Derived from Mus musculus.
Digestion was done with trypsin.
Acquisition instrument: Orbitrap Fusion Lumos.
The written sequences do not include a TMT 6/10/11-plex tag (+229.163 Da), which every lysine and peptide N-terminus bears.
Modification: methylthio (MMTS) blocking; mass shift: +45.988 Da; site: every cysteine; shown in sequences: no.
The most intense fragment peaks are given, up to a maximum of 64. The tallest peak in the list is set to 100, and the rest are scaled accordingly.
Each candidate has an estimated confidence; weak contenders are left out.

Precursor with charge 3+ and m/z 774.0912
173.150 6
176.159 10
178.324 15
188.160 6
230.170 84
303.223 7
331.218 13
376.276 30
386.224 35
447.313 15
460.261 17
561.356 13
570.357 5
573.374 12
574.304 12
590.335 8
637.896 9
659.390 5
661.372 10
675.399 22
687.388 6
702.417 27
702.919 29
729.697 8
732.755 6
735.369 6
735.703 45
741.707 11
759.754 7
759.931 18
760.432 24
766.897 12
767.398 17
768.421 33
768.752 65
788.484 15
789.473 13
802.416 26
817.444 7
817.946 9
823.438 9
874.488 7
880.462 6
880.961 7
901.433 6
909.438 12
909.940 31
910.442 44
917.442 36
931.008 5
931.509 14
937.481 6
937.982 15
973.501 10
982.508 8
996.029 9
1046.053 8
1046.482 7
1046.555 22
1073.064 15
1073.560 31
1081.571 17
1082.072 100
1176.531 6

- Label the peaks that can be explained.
  376.276,y1 +K
447.313,y2 +A
561.356,y3 +N
675.399,y4 +N
788.484,y5 +L
573.374,y6^2+ +K
637.896,y7^2+ +E
702.417,y8^2+ +E
759.931,y9^2+ +D
817.444,y10^2+ +D
931.008,y12^2+ +NL
331.218,b1 +T
460.261,b2 +E
574.304,b3 +N
687.388,b4 +L
802.416,b5 +D
917.442,b6 +D
1046.482,b7 +E
766.897,b9^2+ +EK
823.438,b10^2+ +L
880.462,b11^2+ +N
937.481,b12^2+ +N
303.223,a1
659.390,a4
768.421,prec-NH3^3+
230.170,intact tag
702.919,y8^2+ isotope
760.432,y9^2+ isotope
767.398,b9^2+ isotope
768.752,prec-NH3^3+ isotope
817.946,y10^2+ isotope
880.961,b11^2+ isotope

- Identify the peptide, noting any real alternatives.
  TENLDDEEKLNNAK, probability 0.99

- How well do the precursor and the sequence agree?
  The error is -0.4 ppm, given a calculated m/z of 774.0915.

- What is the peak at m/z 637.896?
  For m/z 637.896, the assignment is y7^2+: the last 7 residues (EKLNNAK), charge 2+.